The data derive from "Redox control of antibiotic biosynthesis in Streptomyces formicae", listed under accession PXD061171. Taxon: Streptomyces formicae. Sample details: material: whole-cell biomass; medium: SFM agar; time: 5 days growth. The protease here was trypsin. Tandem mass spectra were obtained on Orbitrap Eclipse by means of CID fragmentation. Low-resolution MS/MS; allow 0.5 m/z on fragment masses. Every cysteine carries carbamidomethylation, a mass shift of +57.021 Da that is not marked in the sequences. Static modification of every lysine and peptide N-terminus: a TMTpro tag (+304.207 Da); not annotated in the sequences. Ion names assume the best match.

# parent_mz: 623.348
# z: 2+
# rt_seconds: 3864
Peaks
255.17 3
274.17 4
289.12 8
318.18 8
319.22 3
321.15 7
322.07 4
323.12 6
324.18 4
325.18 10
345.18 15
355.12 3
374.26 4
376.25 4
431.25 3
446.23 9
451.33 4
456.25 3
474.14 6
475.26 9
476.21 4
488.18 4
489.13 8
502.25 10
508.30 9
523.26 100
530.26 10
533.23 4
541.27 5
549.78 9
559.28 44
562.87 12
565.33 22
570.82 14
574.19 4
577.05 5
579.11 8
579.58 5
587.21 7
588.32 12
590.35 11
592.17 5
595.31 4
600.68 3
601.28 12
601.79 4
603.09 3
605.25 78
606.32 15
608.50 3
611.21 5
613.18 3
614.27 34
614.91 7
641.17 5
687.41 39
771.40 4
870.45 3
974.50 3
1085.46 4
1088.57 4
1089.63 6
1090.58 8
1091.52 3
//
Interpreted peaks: 255.17 y2-NH3, 355.12 y3-H2O, 376.25 b1, 475.26 b2, 476.21 b2 13C, 541.27 y4-H2O, 559.28 y4, 614.27 prec-H2O++, 687.41 b4, 771.40 y6, 870.45 y7, 974.50 b6
Assignment: AVPDWTPR - fairly confident, 95%
Mods: only the fixed ones | Molecular formula: C51[13C]7H89N13[15N]2O15 | Protein: Uncharacterized protein (KY5_2021, A0A291Q5P7) | Location: 114-121 | Protein's organism: Streptomyces formicae | Precursor neutral mass: 1244.681 Da